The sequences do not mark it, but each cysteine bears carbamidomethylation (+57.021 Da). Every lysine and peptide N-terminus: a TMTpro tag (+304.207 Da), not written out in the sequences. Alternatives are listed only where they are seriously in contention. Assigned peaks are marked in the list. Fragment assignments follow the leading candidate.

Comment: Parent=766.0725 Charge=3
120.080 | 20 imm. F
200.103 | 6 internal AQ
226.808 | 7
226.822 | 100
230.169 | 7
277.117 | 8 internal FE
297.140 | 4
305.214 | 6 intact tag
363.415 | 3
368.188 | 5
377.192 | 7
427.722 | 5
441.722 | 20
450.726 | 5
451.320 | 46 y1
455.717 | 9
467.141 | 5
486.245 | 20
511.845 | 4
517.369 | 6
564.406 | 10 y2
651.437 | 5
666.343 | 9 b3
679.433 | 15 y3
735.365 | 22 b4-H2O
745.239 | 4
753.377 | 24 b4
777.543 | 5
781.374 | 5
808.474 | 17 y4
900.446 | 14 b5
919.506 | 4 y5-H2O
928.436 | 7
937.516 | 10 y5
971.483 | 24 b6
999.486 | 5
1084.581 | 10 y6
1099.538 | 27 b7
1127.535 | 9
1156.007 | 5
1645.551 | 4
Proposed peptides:
- MTESFAQLFEES(fo)LK: high, 90%
Modified residues: formylation on S12 | Chemical formula: C91[13C]14H164N18[15N]4O32S | Calculated mass: 2295.1954 Da | Precursor error: +0.1 ppm | Explained intensity: 51% | Bonds covered: 11 of 13 | Neutral mass: 2295.196 Da

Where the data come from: The peptides come from proteins digested with trypsin. The instrument was Orbitrap Fusion Lumos.